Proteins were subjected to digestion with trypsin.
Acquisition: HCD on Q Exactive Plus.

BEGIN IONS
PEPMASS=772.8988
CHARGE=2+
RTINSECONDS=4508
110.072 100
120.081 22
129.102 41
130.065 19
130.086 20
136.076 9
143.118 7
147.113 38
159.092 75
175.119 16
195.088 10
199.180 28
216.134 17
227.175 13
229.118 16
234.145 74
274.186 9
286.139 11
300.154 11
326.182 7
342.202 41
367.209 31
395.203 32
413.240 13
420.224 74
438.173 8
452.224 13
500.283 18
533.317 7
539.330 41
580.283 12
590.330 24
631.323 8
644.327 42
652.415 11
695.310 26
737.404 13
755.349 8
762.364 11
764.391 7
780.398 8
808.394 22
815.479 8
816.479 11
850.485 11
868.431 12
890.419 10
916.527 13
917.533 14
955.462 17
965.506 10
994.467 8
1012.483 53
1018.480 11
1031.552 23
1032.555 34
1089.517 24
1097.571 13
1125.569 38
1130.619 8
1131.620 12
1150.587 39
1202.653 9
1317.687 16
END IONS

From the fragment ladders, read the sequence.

For the precursor at m/z 772.8988 in charge state 2+, the neutral mass is 1543.783 Da.

y ions in order from the C-terminus, measured from water plus a proton (19.018):
y1 147.113: +128.095 = K
y2 234.145: +87.032 = S
y3 420.224: +186.079 = W
y5 590.330: +170.106 = a mass that would fit A + V, or G + L/I
y6 737.404: +147.074 = F
y7 850.485: +113.081 = L/I
y8 965.506: +115.021 = D
y10 1150.587: +185.081 = a mass that would fit A + N, or G + Q
Remaining mass between the last y ion and MH+: 394.20 = residues left unassigned

Here is the b series, read from the N-terminus and starting from a proton (1.007):
b? 395.203: +394.196 = residues left unassigned
b? 452.224: +57.021 = G
b? 580.283: +128.059 = Q
b? 695.310: +115.027 = D
b? 808.394: +113.084 = L/I
b? 955.462: +147.068 = F
b? 1012.483: +57.021 = G
b? 1125.569: +113.086 = L/I
The last b ion falls 401.21 short of MH+ minus water, which corresponds to residues left unassigned

From these steps alone: [gap 394.196]GQDLFGLWSK. Leu and Ile weigh the same, so both are written L.

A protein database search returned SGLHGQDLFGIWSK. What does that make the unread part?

SGLH accounts for the 394.196 gap (calc. 394.196).
Peptide mass: 1543.778 Da (calculated).

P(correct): 99%
Annotated peaks: immonium H (110.072) | immonium F (120.081) | y1-18 (129.102) | y1-17 (130.086) | y1 (147.113) | immonium W (159.092) | internal HG (195.088) | y2-18 (216.134) | internal DL (229.118) | y2 (234.145) | a4 (367.209) | b4 (395.203) | y3 (420.224) | internal HGQD (438.173) | b5 (452.224) | b6 (580.283) | y5 (590.330) | y11^2 (644.327) | b7 (695.310) | y6 (737.404) | a8 (780.398) | b8 (808.394) | y7 (850.485) | b9 (955.462) | y8 (965.506) | b10-18 (994.467) | b10 (1012.483) | a11 (1097.571) | b11 (1125.569) | y10 (1150.587)